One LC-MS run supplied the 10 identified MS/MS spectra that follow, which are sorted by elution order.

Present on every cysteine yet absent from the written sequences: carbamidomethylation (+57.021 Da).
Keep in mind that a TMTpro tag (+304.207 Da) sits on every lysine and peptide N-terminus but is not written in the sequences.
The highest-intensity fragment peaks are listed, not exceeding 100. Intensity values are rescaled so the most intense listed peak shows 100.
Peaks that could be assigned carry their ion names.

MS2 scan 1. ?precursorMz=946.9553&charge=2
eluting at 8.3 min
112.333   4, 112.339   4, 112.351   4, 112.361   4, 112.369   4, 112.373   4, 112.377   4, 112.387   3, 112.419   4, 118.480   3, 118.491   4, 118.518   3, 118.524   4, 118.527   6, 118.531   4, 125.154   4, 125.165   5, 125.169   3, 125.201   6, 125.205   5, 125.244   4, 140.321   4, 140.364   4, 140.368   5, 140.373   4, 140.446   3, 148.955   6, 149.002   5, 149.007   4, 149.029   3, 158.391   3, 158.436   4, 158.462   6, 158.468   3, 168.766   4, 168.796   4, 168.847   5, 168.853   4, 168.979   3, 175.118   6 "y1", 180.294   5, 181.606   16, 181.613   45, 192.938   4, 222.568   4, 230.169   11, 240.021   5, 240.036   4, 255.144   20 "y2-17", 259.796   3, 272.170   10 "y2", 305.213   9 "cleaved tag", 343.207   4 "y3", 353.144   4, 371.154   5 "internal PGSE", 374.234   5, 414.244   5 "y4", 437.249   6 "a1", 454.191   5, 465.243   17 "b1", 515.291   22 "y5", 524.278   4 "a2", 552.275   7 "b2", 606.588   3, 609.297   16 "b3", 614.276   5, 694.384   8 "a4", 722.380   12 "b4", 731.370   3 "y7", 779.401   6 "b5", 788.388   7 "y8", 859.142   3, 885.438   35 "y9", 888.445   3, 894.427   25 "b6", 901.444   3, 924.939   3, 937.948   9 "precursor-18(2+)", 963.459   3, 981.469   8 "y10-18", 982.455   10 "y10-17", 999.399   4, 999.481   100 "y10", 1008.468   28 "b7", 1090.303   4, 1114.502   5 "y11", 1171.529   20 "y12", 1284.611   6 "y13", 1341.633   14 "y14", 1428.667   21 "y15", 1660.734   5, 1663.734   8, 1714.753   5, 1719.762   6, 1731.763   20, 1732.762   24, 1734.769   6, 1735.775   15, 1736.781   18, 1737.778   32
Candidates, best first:
  CSGIGDNPGSETAAPR [0.99]
Formula: C70[13C]7H126N22[15N]2O29S
Share of listed intensity explained: 50%
Cleavages seen: 14 of 15
Source protein: Lipopolysaccharide-responsive and beige-like anchor protein (LRBA, P50851)
Stretches of unproven order: S10-E11

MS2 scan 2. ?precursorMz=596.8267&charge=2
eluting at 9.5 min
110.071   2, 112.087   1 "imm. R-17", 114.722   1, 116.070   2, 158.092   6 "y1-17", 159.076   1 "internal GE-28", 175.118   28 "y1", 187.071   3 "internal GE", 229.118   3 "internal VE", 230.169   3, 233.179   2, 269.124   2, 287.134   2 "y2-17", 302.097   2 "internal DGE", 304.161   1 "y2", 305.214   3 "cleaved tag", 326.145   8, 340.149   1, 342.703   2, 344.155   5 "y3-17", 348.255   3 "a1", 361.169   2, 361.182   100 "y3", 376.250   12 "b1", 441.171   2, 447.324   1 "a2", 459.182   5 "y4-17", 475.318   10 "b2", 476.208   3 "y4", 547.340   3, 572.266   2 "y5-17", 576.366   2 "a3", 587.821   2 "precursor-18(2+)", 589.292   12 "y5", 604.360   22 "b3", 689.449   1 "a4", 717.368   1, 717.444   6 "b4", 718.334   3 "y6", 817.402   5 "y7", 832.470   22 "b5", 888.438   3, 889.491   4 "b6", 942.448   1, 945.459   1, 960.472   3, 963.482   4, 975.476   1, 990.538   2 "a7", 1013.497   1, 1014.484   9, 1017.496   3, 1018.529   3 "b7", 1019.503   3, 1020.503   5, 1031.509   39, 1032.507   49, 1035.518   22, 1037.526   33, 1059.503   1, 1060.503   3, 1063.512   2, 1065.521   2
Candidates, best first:
  AVEIDGER [0.99]
Formula: C44[13C]7H86N12[15N]2O18
Share of listed intensity explained: 56%
Cleavages seen: 7 of 7
Source protein: Ras-related protein Rab-33B (RAB33B, Q9H082)
Stretches of unproven order: none

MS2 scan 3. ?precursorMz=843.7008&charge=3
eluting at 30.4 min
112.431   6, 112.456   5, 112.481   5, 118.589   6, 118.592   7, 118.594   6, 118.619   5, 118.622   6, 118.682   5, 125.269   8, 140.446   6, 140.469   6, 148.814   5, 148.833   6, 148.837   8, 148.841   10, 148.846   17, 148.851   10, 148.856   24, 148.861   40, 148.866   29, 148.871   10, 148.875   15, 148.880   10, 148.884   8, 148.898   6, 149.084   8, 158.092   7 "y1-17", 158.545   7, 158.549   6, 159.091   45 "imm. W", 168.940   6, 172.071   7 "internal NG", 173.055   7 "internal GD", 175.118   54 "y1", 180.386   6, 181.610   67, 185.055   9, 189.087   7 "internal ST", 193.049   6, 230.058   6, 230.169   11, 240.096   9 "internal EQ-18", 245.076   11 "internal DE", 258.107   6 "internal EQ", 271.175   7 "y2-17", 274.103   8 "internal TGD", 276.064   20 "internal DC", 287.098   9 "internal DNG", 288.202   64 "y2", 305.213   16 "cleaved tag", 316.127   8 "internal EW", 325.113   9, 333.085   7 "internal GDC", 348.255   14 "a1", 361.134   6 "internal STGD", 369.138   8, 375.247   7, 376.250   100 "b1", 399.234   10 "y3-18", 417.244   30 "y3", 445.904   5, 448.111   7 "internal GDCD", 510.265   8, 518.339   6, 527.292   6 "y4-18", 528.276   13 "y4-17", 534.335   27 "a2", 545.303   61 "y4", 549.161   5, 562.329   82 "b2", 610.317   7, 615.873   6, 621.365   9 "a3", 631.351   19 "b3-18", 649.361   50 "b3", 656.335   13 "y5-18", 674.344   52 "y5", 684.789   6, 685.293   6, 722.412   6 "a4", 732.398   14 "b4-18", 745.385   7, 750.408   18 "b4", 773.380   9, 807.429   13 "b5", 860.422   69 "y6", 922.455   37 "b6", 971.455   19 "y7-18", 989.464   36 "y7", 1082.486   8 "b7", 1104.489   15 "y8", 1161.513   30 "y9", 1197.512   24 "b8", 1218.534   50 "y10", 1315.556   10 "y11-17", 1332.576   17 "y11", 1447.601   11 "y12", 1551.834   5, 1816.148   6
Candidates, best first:
  AWSTGDCDNGGDEWEQEIR [0.99]
Formula: C99[13C]7H154N28[15N]2O40S
Share of listed intensity explained: 70%
Cleavages seen: 18 of 18
Source protein: Serine/threonine-protein phosphatase CPPED1 (CPPED1, Q9BRF8)
Stretches of unproven order: none

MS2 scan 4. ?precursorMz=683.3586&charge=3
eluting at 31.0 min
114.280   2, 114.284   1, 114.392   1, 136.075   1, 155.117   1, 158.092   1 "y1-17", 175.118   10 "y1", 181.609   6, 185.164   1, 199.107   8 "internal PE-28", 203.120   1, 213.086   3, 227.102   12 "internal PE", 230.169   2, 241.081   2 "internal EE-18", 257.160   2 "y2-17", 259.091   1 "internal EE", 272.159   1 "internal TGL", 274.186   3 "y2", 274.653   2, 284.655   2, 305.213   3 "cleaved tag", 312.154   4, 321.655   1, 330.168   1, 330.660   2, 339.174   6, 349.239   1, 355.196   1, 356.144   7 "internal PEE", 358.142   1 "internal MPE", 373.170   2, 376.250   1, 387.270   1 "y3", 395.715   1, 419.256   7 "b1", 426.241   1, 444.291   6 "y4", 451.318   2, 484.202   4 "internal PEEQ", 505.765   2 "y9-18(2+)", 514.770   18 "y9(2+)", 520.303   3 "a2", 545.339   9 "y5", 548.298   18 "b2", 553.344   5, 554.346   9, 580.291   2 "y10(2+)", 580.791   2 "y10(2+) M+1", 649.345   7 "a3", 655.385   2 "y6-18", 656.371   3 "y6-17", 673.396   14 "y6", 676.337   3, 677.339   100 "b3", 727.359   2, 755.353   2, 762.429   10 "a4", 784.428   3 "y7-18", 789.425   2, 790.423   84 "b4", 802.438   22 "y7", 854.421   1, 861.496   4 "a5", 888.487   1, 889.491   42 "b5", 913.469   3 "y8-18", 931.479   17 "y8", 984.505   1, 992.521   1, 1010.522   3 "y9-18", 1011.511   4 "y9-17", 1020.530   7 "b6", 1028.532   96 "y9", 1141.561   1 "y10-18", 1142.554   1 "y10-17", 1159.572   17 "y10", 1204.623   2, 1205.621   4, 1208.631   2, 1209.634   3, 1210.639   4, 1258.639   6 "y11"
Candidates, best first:
  NEEIVMPEEQTGLVR [0.99]
Formula: C81[13C]7H147N21[15N]2O30S
Share of listed intensity explained: 86%
Cleavages seen: 14 of 14
Source protein: Golgi-specific brefeldin A-resistance guanine nucleotide exchange factor 1 (GBF1, Q92538)
Stretches of unproven order: none

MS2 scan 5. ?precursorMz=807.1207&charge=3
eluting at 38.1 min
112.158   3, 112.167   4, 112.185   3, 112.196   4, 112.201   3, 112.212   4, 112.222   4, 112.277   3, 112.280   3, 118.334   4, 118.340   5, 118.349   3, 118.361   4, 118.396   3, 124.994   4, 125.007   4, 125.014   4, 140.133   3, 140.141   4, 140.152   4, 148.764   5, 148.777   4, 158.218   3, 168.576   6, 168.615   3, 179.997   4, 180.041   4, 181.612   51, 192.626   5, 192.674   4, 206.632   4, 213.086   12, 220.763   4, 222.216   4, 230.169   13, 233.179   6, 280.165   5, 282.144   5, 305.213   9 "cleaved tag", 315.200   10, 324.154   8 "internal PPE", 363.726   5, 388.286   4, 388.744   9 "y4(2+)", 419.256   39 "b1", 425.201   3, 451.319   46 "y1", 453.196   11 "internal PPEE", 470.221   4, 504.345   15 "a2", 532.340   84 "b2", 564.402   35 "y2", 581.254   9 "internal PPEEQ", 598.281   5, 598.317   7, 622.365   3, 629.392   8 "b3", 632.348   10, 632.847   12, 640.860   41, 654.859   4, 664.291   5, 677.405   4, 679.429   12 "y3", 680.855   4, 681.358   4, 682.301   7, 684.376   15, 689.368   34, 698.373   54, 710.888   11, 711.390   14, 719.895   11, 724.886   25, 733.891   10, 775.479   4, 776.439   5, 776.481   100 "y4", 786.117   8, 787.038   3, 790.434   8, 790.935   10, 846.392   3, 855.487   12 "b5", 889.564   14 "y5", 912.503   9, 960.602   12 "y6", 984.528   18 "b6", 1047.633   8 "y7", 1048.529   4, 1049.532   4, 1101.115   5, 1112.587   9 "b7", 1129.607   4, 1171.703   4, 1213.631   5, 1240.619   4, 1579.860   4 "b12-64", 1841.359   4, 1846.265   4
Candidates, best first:
  NLPPEEQM(ox)ISALPDIK [0.90]
Formula: C95[13C]14H181N21[15N]4O33S
Share of listed intensity explained: 43%
Cleavages seen: 13 of 15
Source protein: Protein phosphatase 1G (PPM1G, O15355)
Stretches of unproven order: P4-E5, M8-I9

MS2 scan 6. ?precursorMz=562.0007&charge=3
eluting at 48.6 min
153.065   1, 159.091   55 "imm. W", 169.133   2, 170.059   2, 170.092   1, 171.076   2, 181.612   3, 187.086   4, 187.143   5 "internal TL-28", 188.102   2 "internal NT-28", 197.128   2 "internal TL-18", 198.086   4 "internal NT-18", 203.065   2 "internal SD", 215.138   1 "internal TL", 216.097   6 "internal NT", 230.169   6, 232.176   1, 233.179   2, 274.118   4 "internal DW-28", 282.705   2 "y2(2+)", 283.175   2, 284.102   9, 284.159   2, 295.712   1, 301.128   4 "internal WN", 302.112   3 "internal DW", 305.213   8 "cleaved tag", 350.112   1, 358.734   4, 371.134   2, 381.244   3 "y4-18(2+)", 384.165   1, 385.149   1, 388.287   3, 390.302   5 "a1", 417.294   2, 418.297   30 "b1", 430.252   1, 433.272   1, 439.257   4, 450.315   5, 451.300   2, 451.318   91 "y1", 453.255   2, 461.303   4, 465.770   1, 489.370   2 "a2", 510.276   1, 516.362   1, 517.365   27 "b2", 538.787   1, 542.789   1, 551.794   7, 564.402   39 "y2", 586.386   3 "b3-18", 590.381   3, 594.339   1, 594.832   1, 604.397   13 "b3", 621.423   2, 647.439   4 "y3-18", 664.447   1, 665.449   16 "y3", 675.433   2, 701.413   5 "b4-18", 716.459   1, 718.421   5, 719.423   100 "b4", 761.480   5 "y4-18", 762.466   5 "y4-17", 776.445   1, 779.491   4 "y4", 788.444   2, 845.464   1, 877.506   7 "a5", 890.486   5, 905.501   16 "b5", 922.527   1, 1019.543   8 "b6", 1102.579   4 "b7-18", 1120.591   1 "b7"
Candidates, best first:
  LVSDWNTLK [0.99]
Formula: C65[13C]14H128N14[15N]4O21
Share of listed intensity explained: 81%
Cleavages seen: 8 of 8
Stretches of unproven order: none

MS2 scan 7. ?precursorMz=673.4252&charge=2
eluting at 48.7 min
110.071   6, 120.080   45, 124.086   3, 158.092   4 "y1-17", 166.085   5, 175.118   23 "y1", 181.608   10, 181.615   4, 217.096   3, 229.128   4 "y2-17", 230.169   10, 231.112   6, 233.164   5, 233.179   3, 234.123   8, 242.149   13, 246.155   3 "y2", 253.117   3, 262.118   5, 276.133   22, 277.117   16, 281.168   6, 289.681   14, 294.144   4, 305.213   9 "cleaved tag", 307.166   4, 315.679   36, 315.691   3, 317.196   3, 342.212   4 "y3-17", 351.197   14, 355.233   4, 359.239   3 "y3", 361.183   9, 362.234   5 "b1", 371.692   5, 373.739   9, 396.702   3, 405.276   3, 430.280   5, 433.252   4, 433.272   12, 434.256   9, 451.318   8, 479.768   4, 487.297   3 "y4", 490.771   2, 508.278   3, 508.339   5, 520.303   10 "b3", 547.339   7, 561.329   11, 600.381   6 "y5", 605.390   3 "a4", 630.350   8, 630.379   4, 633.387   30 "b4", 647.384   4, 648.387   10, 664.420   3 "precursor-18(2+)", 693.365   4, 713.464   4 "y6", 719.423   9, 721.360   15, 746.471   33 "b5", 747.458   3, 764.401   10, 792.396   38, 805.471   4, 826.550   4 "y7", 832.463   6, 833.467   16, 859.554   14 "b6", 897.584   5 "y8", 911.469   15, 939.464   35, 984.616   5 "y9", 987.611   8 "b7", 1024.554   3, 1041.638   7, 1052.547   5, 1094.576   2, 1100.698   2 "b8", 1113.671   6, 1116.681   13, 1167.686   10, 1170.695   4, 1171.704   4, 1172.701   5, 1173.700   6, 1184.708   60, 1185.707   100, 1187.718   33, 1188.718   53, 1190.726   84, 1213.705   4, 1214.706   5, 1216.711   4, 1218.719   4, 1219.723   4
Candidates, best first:
  GSALILQLAR [0.99]
Formula: C54[13C]7H109N15[15N]2O16
Share of listed intensity explained: 16%
Cleavages seen: 9 of 9
Source protein: Kinesin-associated protein 3 (KIFAP3, Q92845)
Stretches of unproven order: none

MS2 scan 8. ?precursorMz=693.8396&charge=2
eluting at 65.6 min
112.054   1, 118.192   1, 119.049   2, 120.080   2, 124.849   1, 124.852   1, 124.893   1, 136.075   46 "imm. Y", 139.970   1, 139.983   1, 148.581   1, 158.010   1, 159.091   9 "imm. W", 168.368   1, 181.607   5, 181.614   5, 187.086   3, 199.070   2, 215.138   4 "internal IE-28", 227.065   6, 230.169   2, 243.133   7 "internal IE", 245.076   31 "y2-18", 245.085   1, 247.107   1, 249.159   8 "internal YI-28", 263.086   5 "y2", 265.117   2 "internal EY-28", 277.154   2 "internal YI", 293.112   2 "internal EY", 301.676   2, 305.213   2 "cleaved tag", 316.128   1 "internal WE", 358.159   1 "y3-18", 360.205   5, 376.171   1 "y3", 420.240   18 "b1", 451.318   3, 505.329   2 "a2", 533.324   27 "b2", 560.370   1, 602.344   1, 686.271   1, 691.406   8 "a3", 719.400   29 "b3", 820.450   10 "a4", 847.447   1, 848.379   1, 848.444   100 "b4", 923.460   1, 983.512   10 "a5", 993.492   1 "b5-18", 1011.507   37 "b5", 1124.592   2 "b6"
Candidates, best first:
  DLWEYIED [0.99]
Formula: C58[13C]7H92N10[15N]2O21
Share of listed intensity explained: 86%
Cleavages seen: 6 of 7
Source protein: E3 ubiquitin-protein ligase ARIH1 (ARIH1, Q9Y4X5)
Stretches of unproven order: E7-D8

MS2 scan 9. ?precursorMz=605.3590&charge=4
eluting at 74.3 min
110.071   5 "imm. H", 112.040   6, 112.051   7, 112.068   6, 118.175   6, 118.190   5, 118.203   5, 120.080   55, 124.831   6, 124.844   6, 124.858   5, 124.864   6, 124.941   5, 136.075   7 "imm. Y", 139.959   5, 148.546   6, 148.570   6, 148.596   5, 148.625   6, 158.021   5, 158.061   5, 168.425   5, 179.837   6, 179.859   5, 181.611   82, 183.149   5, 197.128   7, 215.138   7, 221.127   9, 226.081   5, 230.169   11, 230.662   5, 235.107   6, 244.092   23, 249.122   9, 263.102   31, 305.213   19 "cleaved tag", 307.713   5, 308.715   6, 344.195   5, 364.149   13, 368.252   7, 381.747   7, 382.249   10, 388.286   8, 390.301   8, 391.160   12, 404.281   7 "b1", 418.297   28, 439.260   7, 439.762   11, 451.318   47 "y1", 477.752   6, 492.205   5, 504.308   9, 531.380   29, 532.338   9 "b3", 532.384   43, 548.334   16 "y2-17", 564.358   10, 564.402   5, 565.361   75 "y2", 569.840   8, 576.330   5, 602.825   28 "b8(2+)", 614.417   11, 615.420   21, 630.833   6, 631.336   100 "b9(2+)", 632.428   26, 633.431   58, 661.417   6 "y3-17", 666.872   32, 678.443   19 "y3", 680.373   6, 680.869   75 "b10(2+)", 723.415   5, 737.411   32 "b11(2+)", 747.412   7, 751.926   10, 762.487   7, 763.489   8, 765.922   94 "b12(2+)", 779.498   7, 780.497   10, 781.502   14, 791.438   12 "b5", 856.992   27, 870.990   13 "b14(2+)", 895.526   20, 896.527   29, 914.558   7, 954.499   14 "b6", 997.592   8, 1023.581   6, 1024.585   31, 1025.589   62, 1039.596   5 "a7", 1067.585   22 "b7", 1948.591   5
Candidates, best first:
  VAGMQYLHGVLGPIINK [0.99]
Formula: C99[13C]14H186N24[15N]4O27S
Share of listed intensity explained: 37%
Cleavages seen: 13 of 16
Stretches of unproven order: A2-G3, M4-Q5, P13-I14

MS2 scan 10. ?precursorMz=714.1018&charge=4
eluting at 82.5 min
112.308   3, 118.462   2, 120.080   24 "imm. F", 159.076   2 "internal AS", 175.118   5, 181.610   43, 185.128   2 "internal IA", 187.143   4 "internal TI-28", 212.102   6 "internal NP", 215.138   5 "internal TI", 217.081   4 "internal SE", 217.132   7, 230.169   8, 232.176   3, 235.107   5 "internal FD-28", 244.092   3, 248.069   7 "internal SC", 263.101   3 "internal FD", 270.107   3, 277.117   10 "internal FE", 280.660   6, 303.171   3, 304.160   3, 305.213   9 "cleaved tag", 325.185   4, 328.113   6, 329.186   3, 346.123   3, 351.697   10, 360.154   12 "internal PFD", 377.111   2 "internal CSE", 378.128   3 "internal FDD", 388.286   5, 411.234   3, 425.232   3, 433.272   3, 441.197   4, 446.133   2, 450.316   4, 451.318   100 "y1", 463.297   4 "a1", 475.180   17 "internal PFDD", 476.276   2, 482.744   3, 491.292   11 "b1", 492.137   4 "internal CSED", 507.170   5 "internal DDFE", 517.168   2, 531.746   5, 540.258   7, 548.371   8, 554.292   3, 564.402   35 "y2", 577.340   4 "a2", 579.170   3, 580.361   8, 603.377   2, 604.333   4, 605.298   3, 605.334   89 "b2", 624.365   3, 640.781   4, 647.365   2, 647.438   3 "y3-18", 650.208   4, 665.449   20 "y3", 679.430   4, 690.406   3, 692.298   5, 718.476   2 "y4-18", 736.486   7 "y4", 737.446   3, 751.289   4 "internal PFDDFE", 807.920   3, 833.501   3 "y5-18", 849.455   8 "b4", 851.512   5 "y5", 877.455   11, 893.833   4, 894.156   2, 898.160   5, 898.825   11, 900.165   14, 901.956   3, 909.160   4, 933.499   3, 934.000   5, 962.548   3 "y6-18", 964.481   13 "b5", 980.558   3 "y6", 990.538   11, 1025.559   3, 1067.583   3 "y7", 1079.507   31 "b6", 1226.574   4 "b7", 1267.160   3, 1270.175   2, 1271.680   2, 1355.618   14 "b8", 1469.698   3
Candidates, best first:
  WNPFDDFEIASCSEDATIK [0.99]
Formula: C115[13C]14H191N25[15N]4O41S
Share of listed intensity explained: 62%
Cleavages seen: 14 of 18
Source protein: Coronin-2A (CORO2A, Q92828)
Stretches of unproven order: P3-F4, I9-C12

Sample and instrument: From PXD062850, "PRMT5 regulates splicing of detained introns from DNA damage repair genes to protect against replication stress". Species: Homo sapiens. Urea lysis, reduction and alkylation, chloroform-methanol precipitation, LysC/trypsin digestion, TMT labelling, basic pH reversed-phase fractionation (96 concatenated to 24, 12 analysed), LC-MS/MS on Orbitrap Eclipse. Experimental condition: material: Merkel cell carcinoma cells. The enzyme used for digestion was trypsin. Spectra from Orbitrap Eclipse, fragmentation method HCD.